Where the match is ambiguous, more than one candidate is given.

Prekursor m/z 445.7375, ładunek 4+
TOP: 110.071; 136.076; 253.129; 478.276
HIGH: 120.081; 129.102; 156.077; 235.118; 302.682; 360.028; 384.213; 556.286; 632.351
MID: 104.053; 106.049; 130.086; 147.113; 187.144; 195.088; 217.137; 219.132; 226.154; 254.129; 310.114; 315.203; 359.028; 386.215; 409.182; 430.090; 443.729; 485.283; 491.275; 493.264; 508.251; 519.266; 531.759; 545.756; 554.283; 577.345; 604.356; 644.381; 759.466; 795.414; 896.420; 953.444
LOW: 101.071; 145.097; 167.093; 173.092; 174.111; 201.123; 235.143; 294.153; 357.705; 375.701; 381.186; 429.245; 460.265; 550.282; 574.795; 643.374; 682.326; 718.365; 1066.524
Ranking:
- ITRNFYVDGHVPKPH (99%)
Modified residues: none
Formula: C82H122N24O21
Calculated mass: 1778.9216 Da
Share of listed intensity explained: 57%
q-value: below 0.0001
Organism: Homo sapiens
Peak assignments: H immonium 110.071; F immonium 120.081; Y immonium 136.076; y1 156.077; int GH-CO 167.093; a2 187.144; int GH 195.088; int PK 226.154; y2-H2O 235.118; y2 253.129; int DGH 310.114; y6 2+ 357.705; y7 2+ 386.215; int VDGH 409.182; y8 2+ 443.729; y4-H2O 460.265; y4 478.276; b4 485.283; y9 2+ 493.264; int TRNF 519.266; y14 3+ 556.286; y10 2+ 574.795; y5 577.345; a5 604.356; b5 632.351; b6 795.414; b9 1066.524

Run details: Sample organism: Homo sapiens. Recorded for this sample: material: brain; extract: sarkosyl-insoluble fraction; clinical group: Parkinson's disease; method: label-free LC-MS/MS, Q Exactive Plus. Digestion was done with trypsin. Note that fragmentation was by HCD.